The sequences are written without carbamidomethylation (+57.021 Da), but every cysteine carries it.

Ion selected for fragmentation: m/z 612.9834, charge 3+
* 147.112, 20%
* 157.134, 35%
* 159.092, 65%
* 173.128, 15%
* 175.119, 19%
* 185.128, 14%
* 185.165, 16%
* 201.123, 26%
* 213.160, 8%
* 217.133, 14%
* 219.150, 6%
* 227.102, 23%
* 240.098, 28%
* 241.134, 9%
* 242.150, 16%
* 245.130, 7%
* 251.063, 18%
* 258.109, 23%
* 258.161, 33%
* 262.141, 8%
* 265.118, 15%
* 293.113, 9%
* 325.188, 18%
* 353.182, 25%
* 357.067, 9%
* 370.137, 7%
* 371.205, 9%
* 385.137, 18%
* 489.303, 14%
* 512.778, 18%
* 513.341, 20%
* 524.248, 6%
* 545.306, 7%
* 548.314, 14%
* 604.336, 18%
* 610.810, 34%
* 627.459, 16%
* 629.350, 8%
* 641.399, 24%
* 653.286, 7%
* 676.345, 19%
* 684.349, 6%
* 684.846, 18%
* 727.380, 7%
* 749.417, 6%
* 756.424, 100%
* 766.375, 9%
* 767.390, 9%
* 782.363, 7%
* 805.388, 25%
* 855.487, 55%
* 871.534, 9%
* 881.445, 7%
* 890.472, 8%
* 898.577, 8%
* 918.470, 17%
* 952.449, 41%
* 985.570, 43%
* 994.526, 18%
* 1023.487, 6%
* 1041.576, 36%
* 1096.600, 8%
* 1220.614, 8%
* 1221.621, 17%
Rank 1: EQIVFPEINYDKVDK (high)
Modified residues: none | Molecular formula: C84H129N19O27 | Precursor error: -1.2 ppm | Bonds covered: 10 of 14 | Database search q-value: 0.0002 | Protein match: Large ribosomal subunit protein uL5 (rplE, Q6MJ25) | Protein positions: 134-148 | Measured neutral mass: 1835.928 Da | Order not fixed by the main ion series: E1-Q2, I3-V4, P6-E7, K12-V13
Marked peaks:
* 147.112, 20% y1
* 157.134, 35% n/a
* 159.092, 65% n/a
* 173.128, 15% n/a
* 175.119, 19% n/a
* 185.128, 14% n/a
* 185.165, 16% n/a
* 201.123, 26% n/a
* 213.160, 8% n/a
* 217.133, 14% n/a
* 219.150, 6% n/a
* 227.102, 23% n/a
* 240.098, 28% b2-H2O
* 241.134, 9% n/a
* 242.150, 16% n/a
* 245.130, 7% n/a
* 251.063, 18% n/a
* 258.109, 23% b2
* 258.161, 33% n/a
* 262.141, 8% y2
* 265.118, 15% n/a
* 293.113, 9% n/a
* 325.188, 18% n/a
* 353.182, 25% b3-H2O
* 357.067, 9% n/a
* 370.137, 7% n/a
* 371.205, 9% n/a
* 385.137, 18% n/a
* 489.303, 14% y4
* 512.778, 18% n/a
* 513.341, 20% n/a
* 524.248, 6% n/a
* 545.306, 7% n/a
* 548.314, 14% n/a
* 604.336, 18% y5
* 610.810, 34% y10^2
* 627.459, 16% n/a
* 629.350, 8% n/a
* 641.399, 24% n/a
* 653.286, 7% n/a
* 676.345, 19% n/a
* 684.349, 6% y11^2
* 684.846, 18% n/a
* 727.380, 7% n/a
* 749.417, 6% n/a
* 756.424, 100% n/a
* 766.375, 9% n/a
* 767.390, 9% y6
* 782.363, 7% n/a
* 805.388, 25% n/a
* 855.487, 55% n/a
* 871.534, 9% n/a
* 881.445, 7% y7
* 890.472, 8% n/a
* 898.577, 8% n/a
* 918.470, 17% n/a
* 952.449, 41% n/a
* 985.570, 43% n/a
* 994.526, 18% y8
* 1023.487, 6% n/a
* 1041.576, 36% n/a
* 1096.600, 8% n/a
* 1220.614, 8% y10
* 1221.621, 17% n/a

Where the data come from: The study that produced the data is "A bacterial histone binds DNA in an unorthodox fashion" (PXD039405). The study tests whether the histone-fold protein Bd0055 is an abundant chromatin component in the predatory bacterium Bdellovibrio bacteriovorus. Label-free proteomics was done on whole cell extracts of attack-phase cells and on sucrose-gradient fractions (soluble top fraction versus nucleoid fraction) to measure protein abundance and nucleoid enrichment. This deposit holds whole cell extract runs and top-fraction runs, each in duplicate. enzyme=trypsin. How were the ions fragmented? By HCD.